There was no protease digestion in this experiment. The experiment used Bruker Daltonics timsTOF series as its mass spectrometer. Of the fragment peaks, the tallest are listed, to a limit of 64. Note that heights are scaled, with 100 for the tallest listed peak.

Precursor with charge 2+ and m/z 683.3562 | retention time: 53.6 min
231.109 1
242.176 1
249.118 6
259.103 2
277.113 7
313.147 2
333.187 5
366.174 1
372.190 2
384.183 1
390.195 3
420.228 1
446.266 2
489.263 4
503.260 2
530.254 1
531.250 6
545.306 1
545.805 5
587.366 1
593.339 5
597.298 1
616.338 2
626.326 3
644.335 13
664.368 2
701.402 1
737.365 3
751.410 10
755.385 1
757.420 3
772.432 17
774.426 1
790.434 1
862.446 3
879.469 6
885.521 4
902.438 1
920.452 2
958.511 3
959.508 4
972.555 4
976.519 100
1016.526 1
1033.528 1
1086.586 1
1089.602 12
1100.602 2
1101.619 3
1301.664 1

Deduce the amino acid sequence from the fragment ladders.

For the precursor at m/z 683.3562 in charge state 2+, the neutral mass is 1364.698 Da.

Starting from water plus a proton (19.018), the y series reads from the C-terminus:
y2 333.187: +314.169 = a mass that would fit K + W
y3 446.266: +113.079 = L/I
y4 593.339: +147.073 = F
y5 664.368: +71.029 = A
y6 751.410: +87.042 = S
y7 879.469: +128.059 = Q
y8 976.519: +97.050 = P
y9 1089.602: +113.083 = L/I
Last y -> MH+ (whole peptide): 276.10 = a mass that would fit E + F

b series (read from the N-terminus; start 1.007, a proton):
b2 277.113: +276.106 = a mass that would fit E + F
b3 390.195: +113.082 = L/I
b(n) 920.452: +530.257 = a stretch of undetermined residues
b(n) 1033.528: +113.076 = L/I
The last b ion falls 314.17 short of MH+ minus water, which corresponds to a mass that would fit K + W

Result: (276.106 Da)LPQSAFL(314.169 Da), incomplete where a mass is shown. Leu and Ile weigh the same, so both are written L.

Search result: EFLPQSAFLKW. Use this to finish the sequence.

276.106 = EF (calculated 276.111)
314.169 = KW (calculated 314.174)
Calculated mass 1364.713 Da; observed 1364.698 Da.

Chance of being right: 0.99
Ion assignments:
333.19  y2
446.27  y3
593.34  y4
664.37  y5
751.41  y6
879.47  y7
976.52  y8
1089.60  y9
545.31  y9(2+)
277.11  b2
390.20  b3
920.45  b8
1033.53  b9
862.45  y7-NH3
958.51  y8-H2O
959.51  y8-NH3
259.10  b2-H2O
372.19  b3-H2O
597.30  b5-H2O
902.44  b8-H2O
249.12  a2
313.15  PQS internal
384.18  PQSA internal
531.25  PQSAF internal
644.34  PQSAFL internal
Looks chimeric with: VYQSLANLIRW, charge 2, m/z 681.88; its peaks: y4 587.37, y5 701.40, y6 772.43, y7 885.52, y8 972.56, y9 1100.60